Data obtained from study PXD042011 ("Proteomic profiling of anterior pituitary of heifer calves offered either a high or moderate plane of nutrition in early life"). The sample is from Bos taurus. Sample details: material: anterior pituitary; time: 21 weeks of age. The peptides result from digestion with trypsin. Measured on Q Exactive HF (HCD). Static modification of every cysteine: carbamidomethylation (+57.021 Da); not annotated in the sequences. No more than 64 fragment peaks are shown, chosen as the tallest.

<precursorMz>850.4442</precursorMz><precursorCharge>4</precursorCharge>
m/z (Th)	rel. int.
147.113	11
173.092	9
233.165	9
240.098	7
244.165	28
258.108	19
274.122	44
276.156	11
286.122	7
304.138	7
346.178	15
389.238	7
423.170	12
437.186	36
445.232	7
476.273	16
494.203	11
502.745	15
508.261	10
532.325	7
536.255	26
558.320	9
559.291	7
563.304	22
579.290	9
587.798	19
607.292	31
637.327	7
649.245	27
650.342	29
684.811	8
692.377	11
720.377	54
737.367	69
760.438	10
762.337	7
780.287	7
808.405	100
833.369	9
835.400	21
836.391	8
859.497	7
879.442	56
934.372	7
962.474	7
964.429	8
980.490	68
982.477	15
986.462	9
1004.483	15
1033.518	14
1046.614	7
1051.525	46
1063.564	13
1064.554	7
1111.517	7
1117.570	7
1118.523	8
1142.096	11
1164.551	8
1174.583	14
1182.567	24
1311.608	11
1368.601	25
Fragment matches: 147.11 [y1]; 244.17 [y2]; 1046.61 [y9]; 1063.56 [y19++]; 445.23 [b4]; 558.32 [b5]; 1004.48 [b9]; 502.75 [b9++]; 1117.57 [b10]; 559.29 [b10++]; 1174.58 [b11]; 587.80 [b11++]; 637.33 [b12++]; 986.46 [b9-H2O]; 1111.52 [b21-H2O++]
Proposed sequence: GHHILSETELGVNDVDTDVAHITFTLIQVPK - 0.90
Modifications: none; Elemental formula: C151H240N40O49; Precursor mass error: -1.2 ppm; Backbone bonds with an ion: 9 of 30; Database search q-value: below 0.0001; Source protein: FRAS1-related extracellular matrix protein 2 (FREM2, F1MFH3); Location: 843-873; Observed mass: 3397.748 Da; Residues the ladder does not order: G1-I4, S6-E9, N13-I22, T23-V29
Likely interfering peptide: LCYVALDFEQEMATAASSSSLEK [z=3] - 274.12 [b2]; 276.16 [y2]; 389.24 [y3]; 437.19 [b3]; 476.27 [y4]; 536.26 [b4]; 563.30 [y5]; 607.29 [b5]; 650.34 [y6]; 720.38 [b6]; 737.37 [y7]; 808.41 [y8]; 835.40 [b7]; 879.44 [y9]; 980.49 [y10]; 982.48 [b8]; 1051.53 [y11]; 1182.57 [y12]; 1311.61 [y13]